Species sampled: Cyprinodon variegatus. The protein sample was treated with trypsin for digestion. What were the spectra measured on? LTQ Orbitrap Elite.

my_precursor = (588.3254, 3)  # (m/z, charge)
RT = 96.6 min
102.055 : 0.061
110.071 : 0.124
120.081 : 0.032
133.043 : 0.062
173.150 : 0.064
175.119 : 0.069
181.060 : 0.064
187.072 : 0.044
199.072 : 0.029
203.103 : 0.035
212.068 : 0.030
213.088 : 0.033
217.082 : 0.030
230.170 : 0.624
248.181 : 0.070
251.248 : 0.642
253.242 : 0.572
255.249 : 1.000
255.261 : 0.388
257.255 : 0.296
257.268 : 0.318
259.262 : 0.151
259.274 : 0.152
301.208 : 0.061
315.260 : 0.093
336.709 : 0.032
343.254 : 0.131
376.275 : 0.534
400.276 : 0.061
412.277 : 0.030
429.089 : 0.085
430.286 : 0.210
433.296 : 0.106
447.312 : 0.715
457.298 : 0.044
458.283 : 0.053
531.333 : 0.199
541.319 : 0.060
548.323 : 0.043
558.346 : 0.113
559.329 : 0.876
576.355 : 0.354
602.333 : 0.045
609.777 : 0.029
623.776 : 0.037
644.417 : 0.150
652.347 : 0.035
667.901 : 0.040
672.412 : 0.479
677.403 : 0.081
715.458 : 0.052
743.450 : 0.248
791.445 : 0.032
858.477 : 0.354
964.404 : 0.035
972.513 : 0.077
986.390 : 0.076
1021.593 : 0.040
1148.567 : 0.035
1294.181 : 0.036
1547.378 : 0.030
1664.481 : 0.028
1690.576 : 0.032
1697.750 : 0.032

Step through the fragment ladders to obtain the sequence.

Converting the precursor at m/z 588.3254 (3+) to neutral mass gives 1761.954 Da.

y fragments, read from the C-terminus, starting with one water and one proton (19.018):
y1 376.275: +357.257 = K(+229.16)
y2 447.312: +71.037 = A
y3 576.355: +129.043 = E
y4 677.403: +101.048 = T
y5 791.445: +114.042 = N
Step from the last y ion to MH+: 971.52 = an open gap

Start at 1.007 (a proton) and follow the b series from the N-terminus:
b1 343.254: +342.247 = L/I with the terminal +229.16
b2 430.286: +87.032 = S
b3 559.329: +129.043 = E
b4 672.412: +113.083 = L/I
b5 743.450: +71.038 = A
b6 858.477: +115.027 = D
b7 972.513: +114.036 = N

[+229.1629]-LSELADNNTEAK[+229.1629], calculated mass 1761.951 Da, is the peptide that was matched. The masses do not tell L from I, so that choice is not read from the ladders.

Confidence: 0.99
Fragment assignments:
y1: 376.28
y2: 447.31
y3: 576.36
y4: 677.40
y5: 791.45
b1: 343.25
b2: 430.29
b3: 559.33
b4: 672.41
b5: 743.45
b6: 858.48
b7: 972.51
y3-H2O: 558.35
b2-H2O: 412.28
b3-H2O: 541.32
a1: 315.26
a3: 531.33
a4: 644.42
a5: 715.46
internal AD: 187.07
internal SE-H2O: 199.07
internal SE: 217.08
E immonium: 102.06
cleaved tag: 230.17